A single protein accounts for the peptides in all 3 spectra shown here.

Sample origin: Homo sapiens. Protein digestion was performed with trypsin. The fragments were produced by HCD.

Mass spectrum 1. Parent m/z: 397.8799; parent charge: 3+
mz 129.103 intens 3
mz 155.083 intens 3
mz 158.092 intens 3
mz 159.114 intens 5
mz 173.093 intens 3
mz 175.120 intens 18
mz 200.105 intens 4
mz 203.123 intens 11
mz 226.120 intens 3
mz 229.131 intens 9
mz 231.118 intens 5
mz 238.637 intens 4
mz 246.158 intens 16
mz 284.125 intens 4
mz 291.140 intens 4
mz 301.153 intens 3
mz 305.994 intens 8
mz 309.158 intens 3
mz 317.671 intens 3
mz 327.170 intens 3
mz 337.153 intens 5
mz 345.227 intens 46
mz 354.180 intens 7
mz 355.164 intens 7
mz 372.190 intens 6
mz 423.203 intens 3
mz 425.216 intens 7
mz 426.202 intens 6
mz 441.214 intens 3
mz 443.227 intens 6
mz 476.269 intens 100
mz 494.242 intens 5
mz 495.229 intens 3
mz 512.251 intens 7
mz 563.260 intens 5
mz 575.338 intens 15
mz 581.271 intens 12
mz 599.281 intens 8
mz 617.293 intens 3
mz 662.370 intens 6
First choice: QATAASSVMVAR [confident]
Identified fragments:
mz 129.103 intens 3 "?"
mz 155.083 intens 3 "int(AT-H2O)"
mz 158.092 intens 3 "y1-NH3"
mz 159.114 intens 5 "?"
mz 173.093 intens 3 "int(AT)"
mz 175.120 intens 18 "y1"
mz 200.105 intens 4 "b2"
mz 203.123 intens 11 "int(VM-CO)"
mz 226.120 intens 3 "?"
mz 229.131 intens 9 "y2-NH3"
mz 231.118 intens 5 "int(VM)"
mz 238.637 intens 4 "y4^2+"
mz 246.158 intens 16 "y2"
mz 284.125 intens 4 "b3-NH3"
mz 291.140 intens 4 "?"
mz 301.153 intens 3 "b3"
mz 305.994 intens 8 "?"
mz 309.158 intens 3 "?"
mz 317.671 intens 3 "?"
mz 327.170 intens 3 "?"
mz 337.153 intens 5 "?"
mz 345.227 intens 46 "y3"
mz 354.180 intens 7 "b4-H2O"
mz 355.164 intens 7 "b4-NH3"
mz 372.190 intens 6 "b4"
mz 423.203 intens 3 "?"
mz 425.216 intens 7 "b5-H2O"
mz 426.202 intens 6 "b5-NH3"
mz 441.214 intens 3 "?"
mz 443.227 intens 6 "b5"
mz 476.269 intens 100 "y4"
mz 494.242 intens 5 "?"
mz 495.229 intens 3 "?"
mz 512.251 intens 7 "b6-H2O"
mz 563.260 intens 5 "?"
mz 575.338 intens 15 "y5"
mz 581.271 intens 12 "?"
mz 599.281 intens 8 "b7-H2O"
mz 617.293 intens 3 "b7"
mz 662.370 intens 6 "y6"

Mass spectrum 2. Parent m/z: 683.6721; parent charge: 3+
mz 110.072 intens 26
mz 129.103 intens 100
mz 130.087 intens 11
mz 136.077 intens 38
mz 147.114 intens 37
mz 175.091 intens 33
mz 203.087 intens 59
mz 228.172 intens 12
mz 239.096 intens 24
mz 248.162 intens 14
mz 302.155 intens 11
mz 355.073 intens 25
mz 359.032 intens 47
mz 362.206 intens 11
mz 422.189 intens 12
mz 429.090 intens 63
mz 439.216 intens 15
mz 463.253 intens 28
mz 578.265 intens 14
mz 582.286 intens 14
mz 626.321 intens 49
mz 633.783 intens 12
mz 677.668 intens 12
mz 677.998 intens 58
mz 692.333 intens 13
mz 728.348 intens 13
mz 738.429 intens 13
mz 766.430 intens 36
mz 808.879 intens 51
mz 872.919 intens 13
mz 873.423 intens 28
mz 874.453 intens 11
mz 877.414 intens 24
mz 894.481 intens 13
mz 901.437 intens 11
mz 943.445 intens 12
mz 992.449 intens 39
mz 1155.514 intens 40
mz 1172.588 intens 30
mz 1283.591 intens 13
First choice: YIRYAVQYDNHYTNTK [confident]
Identified fragments:
mz 110.072 intens 26 "H immonium"
mz 129.103 intens 100 "y1-H2O"
mz 130.087 intens 11 "y1-NH3"
mz 136.077 intens 38 "Y immonium"
mz 147.114 intens 37 "y1"
mz 175.091 intens 33 "?"
mz 203.087 intens 59 "?"
mz 228.172 intens 12 "?"
mz 239.096 intens 24 "?"
mz 248.162 intens 14 "y2"
mz 302.155 intens 11 "?"
mz 355.073 intens 25 "?"
mz 359.032 intens 47 "?"
mz 362.206 intens 11 "y3"
mz 422.189 intens 12 "?"
mz 429.090 intens 63 "?"
mz 439.216 intens 15 "y7^2+"
mz 463.253 intens 28 "y4"
mz 578.265 intens 14 "y9^2+"
mz 582.286 intens 14 "?"
mz 626.321 intens 49 "y5"
mz 633.783 intens 12 "y10-NH3^2+"
mz 677.668 intens 12 "prec-H2O^3+"
mz 677.998 intens 58 "prec-NH3^3+"
mz 692.333 intens 13 "?"
mz 728.348 intens 13 "?"
mz 738.429 intens 13 "?"
mz 766.430 intens 36 "b6"
mz 808.879 intens 51 "y13^2+"
mz 872.919 intens 13 "?"
mz 873.423 intens 28 "?"
mz 874.453 intens 11 "?"
mz 877.414 intens 24 "y7"
mz 894.481 intens 13 "b7"
mz 901.437 intens 11 "b14^2+"
mz 943.445 intens 12 "b15-NH3^2+"
mz 992.449 intens 39 "y8"
mz 1155.514 intens 40 "y9"
mz 1172.588 intens 30 "b9"
mz 1283.591 intens 13 "y10"

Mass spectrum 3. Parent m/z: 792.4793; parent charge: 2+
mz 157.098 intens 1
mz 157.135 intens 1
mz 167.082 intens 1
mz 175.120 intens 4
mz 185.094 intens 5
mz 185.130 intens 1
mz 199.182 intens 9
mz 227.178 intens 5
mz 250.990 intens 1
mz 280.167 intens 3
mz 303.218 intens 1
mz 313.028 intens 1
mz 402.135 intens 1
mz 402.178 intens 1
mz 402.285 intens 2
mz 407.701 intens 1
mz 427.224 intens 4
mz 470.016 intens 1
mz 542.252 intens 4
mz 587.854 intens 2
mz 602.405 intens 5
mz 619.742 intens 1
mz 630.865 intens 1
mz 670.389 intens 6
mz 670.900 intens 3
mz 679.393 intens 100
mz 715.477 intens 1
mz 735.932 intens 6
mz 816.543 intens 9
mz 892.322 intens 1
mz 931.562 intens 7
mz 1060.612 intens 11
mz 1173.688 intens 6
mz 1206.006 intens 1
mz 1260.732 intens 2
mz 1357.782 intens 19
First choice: ILPSLEDTLSLVKR [confident]
Identified fragments:
mz 157.098 intens 1 "int(PS-CO)"
mz 157.135 intens 1 "?"
mz 167.082 intens 1 "int(PS-H2O)"
mz 175.120 intens 4 "y1"
mz 185.094 intens 5 "int(PS)"
mz 185.130 intens 1 "?"
mz 199.182 intens 9 "a2"
mz 227.178 intens 5 "b2"
mz 250.990 intens 1 "?"
mz 280.167 intens 3 "?"
mz 303.218 intens 1 "y2"
mz 313.028 intens 1 "?"
mz 402.135 intens 1 "?"
mz 402.178 intens 1 "?"
mz 402.285 intens 2 "y3"
mz 407.701 intens 1 "?"
mz 427.224 intens 4 "int(PSLE)"
mz 470.016 intens 1 "?"
mz 542.252 intens 4 "int(PSLED)"
mz 587.854 intens 2 "?"
mz 602.405 intens 5 "y5"
mz 619.742 intens 1 "?"
mz 630.865 intens 1 "y11^2+"
mz 670.389 intens 6 "y12-H2O^2+"
mz 670.900 intens 3 "?"
mz 679.393 intens 100 "y12^2+"
mz 715.477 intens 1 "y6"
mz 735.932 intens 6 "y13^2+"
mz 816.543 intens 9 "y7"
mz 892.322 intens 1 "?"
mz 931.562 intens 7 "y8"
mz 1060.612 intens 11 "y9"
mz 1173.688 intens 6 "y10"
mz 1206.006 intens 1 "?"
mz 1260.732 intens 2 "y11"
mz 1357.782 intens 19 "y12"

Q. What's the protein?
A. tRNA-dihydrouridine(20) synthase [NAD(P)+]-like (DUS2, Q9NX74).

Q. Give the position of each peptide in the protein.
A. ILPSLEDTLSLVKR (158-171), QATAASSVMVAR (232-243), YIRYAVQYDNHYTNTK (267-282).

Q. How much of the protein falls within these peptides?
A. Coverage 9% (42/493 residues).